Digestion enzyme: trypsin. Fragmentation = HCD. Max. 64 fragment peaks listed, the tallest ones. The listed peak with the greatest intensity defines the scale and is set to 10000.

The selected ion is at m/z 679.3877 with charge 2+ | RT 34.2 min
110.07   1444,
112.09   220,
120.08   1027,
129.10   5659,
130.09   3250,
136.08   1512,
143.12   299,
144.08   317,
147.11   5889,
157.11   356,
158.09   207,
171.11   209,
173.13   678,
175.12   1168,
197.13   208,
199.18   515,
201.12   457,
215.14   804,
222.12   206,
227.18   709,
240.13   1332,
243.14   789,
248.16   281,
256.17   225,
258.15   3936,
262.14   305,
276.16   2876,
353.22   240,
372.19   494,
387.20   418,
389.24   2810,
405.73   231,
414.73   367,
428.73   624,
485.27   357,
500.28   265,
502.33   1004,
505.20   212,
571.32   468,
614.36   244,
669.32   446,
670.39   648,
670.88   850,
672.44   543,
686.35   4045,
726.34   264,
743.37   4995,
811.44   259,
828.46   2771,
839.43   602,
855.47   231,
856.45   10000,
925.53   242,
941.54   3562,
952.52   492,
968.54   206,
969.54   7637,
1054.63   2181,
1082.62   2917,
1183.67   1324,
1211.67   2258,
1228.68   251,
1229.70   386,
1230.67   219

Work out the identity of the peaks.
m/z 856.45: b8
m/z 969.54: b9
m/z 147.11: y1
m/z 129.10: y1-H2O
m/z 743.37: b7
m/z 686.35: b6
m/z 258.15: y2-H2O
m/z 941.54: a9
m/z 130.09: y1-NH3
m/z 1082.62: b10
m/z 276.16: y2
m/z 389.24: y3
m/z 828.46: a8
m/z 1211.67: b11
m/z 1054.63: a10
m/z 1183.67: y11-H2O
m/z 502.33: y4
m/z 670.88: parent-NH3++
m/z 215.14: internal EL-CO
m/z 243.14: internal EL
m/z 227.18: internal II
m/z 428.73: b8++
m/z 839.43: b8-NH3
m/z 672.44: y6
m/z 199.18: internal II-CO
m/z 372.19: b7++
m/z 952.52: b9-NH3
m/z 571.32: b5
m/z 669.32: b6-NH3
m/z 387.20: b3
m/z 485.27: b9++
m/z 143.12: internal GI-CO
m/z 500.28: b4
m/z 726.34: b7-NH3
m/z 112.09: immonium R-NH3
m/z 171.11: internal GI

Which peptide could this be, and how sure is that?
RTELADGIILEK
Conf.: secure, 99%

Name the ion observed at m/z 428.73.
The annotation at m/z 428.73 is b8++, which stands for the first 8 residues (RTELADGI), charge 2+.

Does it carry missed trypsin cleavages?
Yes, 1; the enzyme did not cut after R1.

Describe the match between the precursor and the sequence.
The m/z should be 679.3879 in theory, so the error is -0.3 ppm.

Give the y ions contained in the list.
y1, y2, y3, y4 and y6.